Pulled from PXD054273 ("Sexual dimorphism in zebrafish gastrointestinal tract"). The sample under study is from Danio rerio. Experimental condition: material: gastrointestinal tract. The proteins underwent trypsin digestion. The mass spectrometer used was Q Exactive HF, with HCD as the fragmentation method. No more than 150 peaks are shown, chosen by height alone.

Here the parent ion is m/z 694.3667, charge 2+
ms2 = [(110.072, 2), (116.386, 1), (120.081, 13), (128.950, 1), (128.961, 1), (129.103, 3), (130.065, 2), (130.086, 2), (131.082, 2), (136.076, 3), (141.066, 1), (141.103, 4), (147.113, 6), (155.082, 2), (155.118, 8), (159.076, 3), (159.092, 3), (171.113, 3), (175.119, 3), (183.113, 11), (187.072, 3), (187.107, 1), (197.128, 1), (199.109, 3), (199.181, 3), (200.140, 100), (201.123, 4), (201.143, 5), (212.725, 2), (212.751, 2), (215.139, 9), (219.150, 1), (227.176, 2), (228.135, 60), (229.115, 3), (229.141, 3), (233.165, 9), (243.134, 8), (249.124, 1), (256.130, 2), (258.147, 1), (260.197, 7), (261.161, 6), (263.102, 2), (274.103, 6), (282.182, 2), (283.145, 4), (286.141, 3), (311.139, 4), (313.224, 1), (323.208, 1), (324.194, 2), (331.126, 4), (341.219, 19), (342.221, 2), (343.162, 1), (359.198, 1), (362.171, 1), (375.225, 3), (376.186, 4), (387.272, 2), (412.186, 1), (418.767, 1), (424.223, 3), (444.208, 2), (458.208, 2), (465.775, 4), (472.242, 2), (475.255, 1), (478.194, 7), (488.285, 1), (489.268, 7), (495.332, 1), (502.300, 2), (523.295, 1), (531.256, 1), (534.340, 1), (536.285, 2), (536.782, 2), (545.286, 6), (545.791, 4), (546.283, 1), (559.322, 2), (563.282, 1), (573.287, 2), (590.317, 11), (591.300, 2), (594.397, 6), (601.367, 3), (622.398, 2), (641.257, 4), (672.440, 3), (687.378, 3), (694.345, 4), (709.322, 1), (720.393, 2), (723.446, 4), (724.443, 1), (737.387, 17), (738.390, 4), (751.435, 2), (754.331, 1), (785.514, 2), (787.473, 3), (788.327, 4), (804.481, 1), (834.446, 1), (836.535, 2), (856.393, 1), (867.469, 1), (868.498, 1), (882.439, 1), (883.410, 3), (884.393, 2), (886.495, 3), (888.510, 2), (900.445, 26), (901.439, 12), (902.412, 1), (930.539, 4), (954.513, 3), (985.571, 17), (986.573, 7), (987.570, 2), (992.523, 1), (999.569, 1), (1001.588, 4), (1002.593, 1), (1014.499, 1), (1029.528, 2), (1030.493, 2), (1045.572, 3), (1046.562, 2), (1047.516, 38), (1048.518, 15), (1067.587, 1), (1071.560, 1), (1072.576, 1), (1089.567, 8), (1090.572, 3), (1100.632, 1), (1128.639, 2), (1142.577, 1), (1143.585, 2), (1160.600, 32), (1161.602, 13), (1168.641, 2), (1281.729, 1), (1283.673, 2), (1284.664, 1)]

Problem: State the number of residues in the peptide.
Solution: 11 residues in total.

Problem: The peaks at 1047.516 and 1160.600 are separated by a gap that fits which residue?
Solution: The match is leucine or isoleucine (L/I): gap 113.084, residue mass 113.084.

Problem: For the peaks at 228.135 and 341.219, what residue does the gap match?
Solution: Peak-to-peak difference 113.084; matches leucine or isoleucine (L/I), residue mass 113.084.

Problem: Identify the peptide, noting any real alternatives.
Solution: NIIFYFTNDIK (99%)

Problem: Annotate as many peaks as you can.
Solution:
147.113	y1
260.197	y2
375.225	y3
489.268	y4
590.317	y5
737.387	y6
900.445	y7
1047.516	y8
1160.600	y9
228.135	b2
341.219	b3
488.285	b4
129.103	y1-H2O
130.086	y1-NH3
472.242	y4-NH3
573.287	y5-NH3
1030.493	y8-NH3
323.208	b3-H2O
324.194	b3-NH3
882.439	b7-NH3
200.140	a2
313.224	a3
199.181	internal II-CO
227.176	internal II
233.165	internal IF-CO
249.124	internal FT
261.161	internal IF
283.145	internal FY-CO
311.139	internal FY
331.126	internal TND
343.162	internal NDI
412.186	internal YFT
424.223	internal IFY
444.208	internal TNDI
458.208	internal FYF
478.194	internal FTND
120.081	imm. F
136.076	imm. Y
201.143	a2 M+1
342.221	b3 M+1
738.390	y6 M+1
1048.518	y8 M+1
1161.602	y9 M+1